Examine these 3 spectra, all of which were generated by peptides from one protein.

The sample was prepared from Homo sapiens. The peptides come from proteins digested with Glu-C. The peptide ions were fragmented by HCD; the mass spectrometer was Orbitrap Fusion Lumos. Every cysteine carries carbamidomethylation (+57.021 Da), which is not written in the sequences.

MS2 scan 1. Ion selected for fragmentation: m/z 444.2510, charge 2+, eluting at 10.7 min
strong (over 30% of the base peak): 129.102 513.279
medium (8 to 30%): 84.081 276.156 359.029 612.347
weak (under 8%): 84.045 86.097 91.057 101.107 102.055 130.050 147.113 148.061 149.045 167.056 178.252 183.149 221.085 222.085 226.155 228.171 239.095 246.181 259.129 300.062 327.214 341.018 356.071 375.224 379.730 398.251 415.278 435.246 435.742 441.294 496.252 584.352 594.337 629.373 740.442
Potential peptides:
* RVAADVKE - 0.99
Peak identities:
y_1	148.061
y_2	276.156
y_3	375.224
b_3	327.214
b_4	398.251
b_5	513.279
b_6	612.347
b_7	740.442
y_1-H2O	130.050
y_2-NH3	259.129
b_5-NH3	496.252
b_6-H2O	594.337
a_6	584.352
precursor-H2O²⁺	435.246
precursor-NH3²⁺	435.742
VK internal	228.171
imm(E-H2O)	84.045
imm(K-NH3)	84.081
imm(K)	101.107
imm(E)	102.055

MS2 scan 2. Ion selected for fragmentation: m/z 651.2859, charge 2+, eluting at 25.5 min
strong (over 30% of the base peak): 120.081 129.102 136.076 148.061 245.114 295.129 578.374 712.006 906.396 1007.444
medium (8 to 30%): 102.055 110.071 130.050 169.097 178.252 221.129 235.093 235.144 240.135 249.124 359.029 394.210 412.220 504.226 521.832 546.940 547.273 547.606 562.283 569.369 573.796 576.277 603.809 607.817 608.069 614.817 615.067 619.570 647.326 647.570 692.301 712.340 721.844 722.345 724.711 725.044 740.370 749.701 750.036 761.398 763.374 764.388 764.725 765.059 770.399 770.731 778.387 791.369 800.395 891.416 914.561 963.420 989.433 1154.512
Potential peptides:
* YERENVDTFE - 0.99
Peak identities:
y_1	148.061
y_2	295.129
b_5	692.301
b_6	791.369
b_7	906.396
b_8	1007.444
b_8²⁺	504.226
b_9	1154.512
y_1-H2O	130.050
b_8-H2O	989.433
a_6	763.374
imm(E)	102.055
imm(F)	120.081
imm(Y)	136.076

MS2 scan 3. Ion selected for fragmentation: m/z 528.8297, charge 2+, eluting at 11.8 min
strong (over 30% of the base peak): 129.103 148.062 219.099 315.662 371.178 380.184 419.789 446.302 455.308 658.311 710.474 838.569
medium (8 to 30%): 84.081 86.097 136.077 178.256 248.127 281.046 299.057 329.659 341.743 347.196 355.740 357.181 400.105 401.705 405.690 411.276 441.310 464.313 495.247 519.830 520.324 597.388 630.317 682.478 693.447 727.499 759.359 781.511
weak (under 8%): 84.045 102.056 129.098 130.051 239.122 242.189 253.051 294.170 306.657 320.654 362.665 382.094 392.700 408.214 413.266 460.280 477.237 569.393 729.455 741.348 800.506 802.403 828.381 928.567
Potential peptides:
* KQRALIKAE - 0.99
Peak identities:
y_1	148.062
y_2	219.099
y_3	347.196
y_4	460.280
y_7	800.506
y_8	928.567
b_3	413.266
b_5	597.388
b_6	710.474
b_6²⁺	355.740
b_7	838.569
b_7²⁺	419.789
b_8²⁺	455.308
y_1-H2O	130.051
b_6-NH3	693.447
b_7-NH3²⁺	411.276
b_8-H2O²⁺	446.302
a_5	569.393
a_6	682.478
precursor-H2O²⁺	519.830
precursor-NH3²⁺	520.324
IK internal	242.189
imm(E-H2O)	84.045
imm(K-NH3)	84.081
imm(L/I)	86.097
imm(E)	102.056

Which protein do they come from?
Serine/threonine-protein kinase PRP4 homolog (PRP4K, Q13523).

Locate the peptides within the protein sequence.
KQRALIKAE (111-119), RVAADVKE (587-594), YERENVDTFE (595-604).

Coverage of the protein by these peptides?
27 of 1007 amino acid residues (3%).